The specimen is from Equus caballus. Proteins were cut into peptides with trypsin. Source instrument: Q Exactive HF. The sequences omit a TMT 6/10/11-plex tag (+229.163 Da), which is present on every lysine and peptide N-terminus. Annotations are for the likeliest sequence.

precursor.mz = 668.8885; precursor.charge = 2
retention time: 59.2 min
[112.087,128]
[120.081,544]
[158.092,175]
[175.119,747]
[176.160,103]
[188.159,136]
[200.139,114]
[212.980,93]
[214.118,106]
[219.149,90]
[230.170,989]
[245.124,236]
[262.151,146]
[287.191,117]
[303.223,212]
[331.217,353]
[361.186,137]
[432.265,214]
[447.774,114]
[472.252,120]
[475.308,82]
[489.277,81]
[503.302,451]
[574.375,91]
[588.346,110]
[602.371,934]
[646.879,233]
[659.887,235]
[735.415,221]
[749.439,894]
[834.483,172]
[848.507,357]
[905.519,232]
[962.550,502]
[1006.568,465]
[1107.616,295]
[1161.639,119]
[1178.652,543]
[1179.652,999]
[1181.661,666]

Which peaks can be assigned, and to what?
y1	175.119
y2	262.151
y4	489.277
y5	588.346
y6	735.415
y7	834.483
y8	905.519
y9	1006.568
b1	331.217
b2	432.265
b3	503.302
b4	602.371
b5	749.439
b6	848.507
b7	962.550
y1-NH3	158.092
y2-NH3	245.124
y4-NH3	472.252
a1	303.223
a3	475.308
a4	574.375
precursor-H2O^2	659.887
int. VN	214.118
int. FVN	361.186
immonium R-NH3	112.087
immonium F	120.081
tag ion	230.170

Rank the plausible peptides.
TTAVFVNISR
Certainty: firm

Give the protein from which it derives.
Glyoxylate reductase/hydroxypyruvate reductase (GRHPR, A0A3Q2GSF0), residues 236 to 245.